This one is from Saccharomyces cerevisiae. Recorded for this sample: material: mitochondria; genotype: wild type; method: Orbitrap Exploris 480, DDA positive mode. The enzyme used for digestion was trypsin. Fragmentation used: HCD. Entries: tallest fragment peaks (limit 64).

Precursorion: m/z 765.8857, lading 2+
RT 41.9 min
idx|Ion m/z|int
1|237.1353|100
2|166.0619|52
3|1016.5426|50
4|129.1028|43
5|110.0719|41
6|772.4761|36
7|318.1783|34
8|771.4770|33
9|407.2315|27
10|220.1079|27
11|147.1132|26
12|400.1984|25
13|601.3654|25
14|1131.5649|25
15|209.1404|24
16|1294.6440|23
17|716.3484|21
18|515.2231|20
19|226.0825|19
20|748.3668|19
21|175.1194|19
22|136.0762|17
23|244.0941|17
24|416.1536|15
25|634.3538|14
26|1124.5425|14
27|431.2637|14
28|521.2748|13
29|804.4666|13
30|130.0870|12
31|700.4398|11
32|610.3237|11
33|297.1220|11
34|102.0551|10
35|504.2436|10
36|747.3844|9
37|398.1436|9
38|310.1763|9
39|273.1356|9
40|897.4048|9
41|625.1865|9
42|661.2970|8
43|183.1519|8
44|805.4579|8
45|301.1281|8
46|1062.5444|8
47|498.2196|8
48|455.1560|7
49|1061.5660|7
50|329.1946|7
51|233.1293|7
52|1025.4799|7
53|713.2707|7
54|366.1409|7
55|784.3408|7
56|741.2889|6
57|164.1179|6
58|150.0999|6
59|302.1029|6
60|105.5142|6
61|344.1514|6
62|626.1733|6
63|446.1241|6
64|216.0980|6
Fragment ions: 147.1132 = y1; 310.1763 = y2; 407.2315 = y3; 521.2748 = y4; 634.3538 = y5; 804.4666 = y7; 1016.5426 = y9; 1131.5649 = y10; 1294.6440 = y11; 716.3484 = y12++; 237.1353 = b2; 400.1984 = b3; 515.2231 = b4; 784.3408 = b7; 897.4048 = b8; 1124.5425 = b10; 129.1028 = y1-H2O; 130.0870 = y1-NH3; 504.2436 = y4-NH3; 209.1404 = a2; 273.1356 = internal-HY-CO; 301.1281 = internal-HY; 610.3237 = internal-PN[+0.9840]GILN; 110.0719 = immonium H; 136.0762 = immonium Y
Likeliest peptide: VHYDPN[+0.9840]GILNPYK
Chance of being right: 98%
Mods: deamidation on N6 | Precursor error: +3.5 ppm | Protein: D-2-hydroxyglutarate--pyruvate transhydrogenase DLD2 (DLD2, P46681) | Location: 516-528 | Organism: Saccharomyces cerevisiae | Residues the ladder does not order: P5-N6